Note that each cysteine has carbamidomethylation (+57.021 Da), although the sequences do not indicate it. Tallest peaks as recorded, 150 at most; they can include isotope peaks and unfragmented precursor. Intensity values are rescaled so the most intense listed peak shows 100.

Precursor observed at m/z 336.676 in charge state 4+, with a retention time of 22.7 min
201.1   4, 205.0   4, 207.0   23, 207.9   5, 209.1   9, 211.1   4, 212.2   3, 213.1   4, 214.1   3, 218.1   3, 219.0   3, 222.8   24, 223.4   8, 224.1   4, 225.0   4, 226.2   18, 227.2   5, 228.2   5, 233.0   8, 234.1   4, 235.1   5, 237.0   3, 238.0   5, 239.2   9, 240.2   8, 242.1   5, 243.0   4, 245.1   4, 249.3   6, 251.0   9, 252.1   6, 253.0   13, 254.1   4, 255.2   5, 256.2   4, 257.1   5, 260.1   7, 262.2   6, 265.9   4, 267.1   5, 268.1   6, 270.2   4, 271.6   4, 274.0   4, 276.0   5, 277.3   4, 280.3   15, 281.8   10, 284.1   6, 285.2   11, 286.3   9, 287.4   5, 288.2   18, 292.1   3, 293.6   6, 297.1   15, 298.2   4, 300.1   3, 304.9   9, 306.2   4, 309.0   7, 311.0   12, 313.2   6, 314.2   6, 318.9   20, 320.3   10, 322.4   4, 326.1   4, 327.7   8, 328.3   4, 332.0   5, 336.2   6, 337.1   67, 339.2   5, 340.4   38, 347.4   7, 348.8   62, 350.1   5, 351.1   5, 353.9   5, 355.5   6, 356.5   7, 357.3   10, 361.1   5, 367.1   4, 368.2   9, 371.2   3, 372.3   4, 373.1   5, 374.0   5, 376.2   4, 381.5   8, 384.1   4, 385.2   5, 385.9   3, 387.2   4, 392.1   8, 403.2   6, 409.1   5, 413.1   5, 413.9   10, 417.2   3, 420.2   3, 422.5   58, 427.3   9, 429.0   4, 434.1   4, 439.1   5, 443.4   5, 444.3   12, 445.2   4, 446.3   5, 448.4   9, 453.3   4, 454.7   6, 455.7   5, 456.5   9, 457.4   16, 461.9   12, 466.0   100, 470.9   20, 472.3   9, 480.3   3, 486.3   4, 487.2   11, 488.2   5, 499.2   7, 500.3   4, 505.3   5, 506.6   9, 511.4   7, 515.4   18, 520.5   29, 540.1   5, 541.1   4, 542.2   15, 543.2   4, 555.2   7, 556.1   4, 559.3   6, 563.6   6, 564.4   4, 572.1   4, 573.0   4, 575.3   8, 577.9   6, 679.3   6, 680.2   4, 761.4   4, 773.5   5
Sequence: EANVSFHDRLR (prob. 99%)
PTMs: none; Formula: C57H90N20O18; Matched intensity: 27%; Cleavages seen: 8 of 10; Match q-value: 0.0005; Protein's organism: Bacillus subtilis
Annotation: 201.1 b2 | 222.8 y3^2+ | 280.3 y4^2+ | 288.2 y2 | 297.1 b3-18 | 348.8 y5^2+ | 422.5 y6^2+ | 427.3 y3-17 | 444.3 y3 | 445.2 y3 isotope | 466.0 y7^2+ | 515.4 y8^2+ | 542.2 y4-17 | 543.2 y4-17 isotope

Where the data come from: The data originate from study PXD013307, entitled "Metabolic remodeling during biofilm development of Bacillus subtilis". The origin of the sample is Bacillus subtilis subsp. subtilis NCIB 3610 = ATCC 6051 = DSM 10. Experimental condition: strain: NCIB 3610; material: pellicle biofilm cells; time: 32 h. Protein cleavage by trypsin. Precursors were fragmented using HCD. MS2 resolution: low (0.5 m/z tolerance).